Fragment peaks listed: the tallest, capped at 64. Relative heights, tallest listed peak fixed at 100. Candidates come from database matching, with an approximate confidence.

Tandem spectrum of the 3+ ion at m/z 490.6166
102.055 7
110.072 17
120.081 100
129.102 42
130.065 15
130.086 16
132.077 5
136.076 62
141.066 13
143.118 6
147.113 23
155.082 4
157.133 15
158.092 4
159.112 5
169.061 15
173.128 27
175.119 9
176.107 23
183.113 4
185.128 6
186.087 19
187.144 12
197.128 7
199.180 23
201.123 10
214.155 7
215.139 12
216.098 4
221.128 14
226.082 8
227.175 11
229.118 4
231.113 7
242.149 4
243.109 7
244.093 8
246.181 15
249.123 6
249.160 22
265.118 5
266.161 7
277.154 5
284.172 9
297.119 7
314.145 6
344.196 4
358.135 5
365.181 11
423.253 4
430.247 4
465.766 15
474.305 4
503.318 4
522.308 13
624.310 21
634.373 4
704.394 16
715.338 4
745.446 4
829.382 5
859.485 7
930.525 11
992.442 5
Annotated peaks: 147.113 [y1 +K]; 246.181 [y2 +V]; 503.318 [y4 +KE]; 745.446 [y6 +EL]; 859.485 [y7 +N]; 430.247 [y7++]; 930.525 [y8 +A]; 465.766 [y8++]; 522.308 [y9++ +I]; 186.087 [b2 +AN]; 314.145 [b3 +Q]; 129.102 [y1-H2O]; 130.086 [y1-NH3]; 169.061 [b2-NH3]; 297.119 [b3-NH3]; 158.092 [a2]; 102.055 [Imm-E]
First choice: ANQLIANELKEVK
Est. probability: 0.99
Other candidates: n/a
PTMs: none | Chemical formula: C64H112N18O21 | Monoisotopic mass: 1468.8249 Da | Mass error: +2.1 ppm | Matched intensity: 27% | Cleavages seen: 9 of 12 | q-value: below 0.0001 | Precursor neutral mass: 1468.828 Da | Order not fixed by the main ion series: A1-N2, E8-L9, K10-E11

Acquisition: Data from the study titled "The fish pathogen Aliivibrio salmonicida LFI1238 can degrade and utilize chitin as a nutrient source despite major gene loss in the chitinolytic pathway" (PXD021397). Sampled organism(s): Aliivibrio salmonicida LFI1238. Sample conditions: strain: LFI1238; medium: minimal medium with 1% beta-chitin as sole carbon source; time: mid-exponential phase. Protein cleavage by trypsin. The measurements used Q Exactive as the mass spectrometer and HCD for fragmentation.